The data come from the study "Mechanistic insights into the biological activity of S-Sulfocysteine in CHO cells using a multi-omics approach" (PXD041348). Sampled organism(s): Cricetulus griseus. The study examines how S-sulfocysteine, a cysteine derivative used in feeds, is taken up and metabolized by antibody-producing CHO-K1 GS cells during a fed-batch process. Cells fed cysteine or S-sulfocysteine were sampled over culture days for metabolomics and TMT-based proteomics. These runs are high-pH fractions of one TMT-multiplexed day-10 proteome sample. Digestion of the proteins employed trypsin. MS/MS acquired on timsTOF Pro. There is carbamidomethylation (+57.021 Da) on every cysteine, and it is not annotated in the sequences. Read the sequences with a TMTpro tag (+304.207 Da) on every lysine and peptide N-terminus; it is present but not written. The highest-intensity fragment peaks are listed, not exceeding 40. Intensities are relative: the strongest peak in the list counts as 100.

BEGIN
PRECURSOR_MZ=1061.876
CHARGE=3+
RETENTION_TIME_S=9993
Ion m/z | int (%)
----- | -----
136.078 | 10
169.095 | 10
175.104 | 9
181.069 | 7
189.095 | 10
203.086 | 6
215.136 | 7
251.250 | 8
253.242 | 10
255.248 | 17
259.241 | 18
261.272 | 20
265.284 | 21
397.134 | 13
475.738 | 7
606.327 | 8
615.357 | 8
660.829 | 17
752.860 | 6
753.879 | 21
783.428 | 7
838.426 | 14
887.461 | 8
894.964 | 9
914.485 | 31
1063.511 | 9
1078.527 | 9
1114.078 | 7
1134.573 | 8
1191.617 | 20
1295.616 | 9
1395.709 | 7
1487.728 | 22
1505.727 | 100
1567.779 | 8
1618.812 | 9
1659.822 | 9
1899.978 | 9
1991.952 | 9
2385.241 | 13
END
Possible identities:
1. TEAGAQSELENALGIGGFGYPAMAAINAR - 90%
Modifications: only the fixed ones | Share of listed intensity explained: 44% | Cleavages seen: 8 of 28 | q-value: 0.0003 | Protein match: Protein disulfide-isomerase A6 (Pdia6, A0A8C2MCQ6) | Order not shown by the fragments: T1-E8, E10-A12, G14-I15, G16-F18, G19-Y20, P21-M23, A24-R29
Assignments: {"Y immonium": 136.078, "internal PA": 169.095, "internal AM": 203.086, "y6": 615.357, "y9": 914.485, "b8": 1078.527, "y11": 1134.573, "b9": 1191.617, "y14": 1395.709, "b12-H2O": 1487.728, "b12": 1505.727, "b13": 1618.812}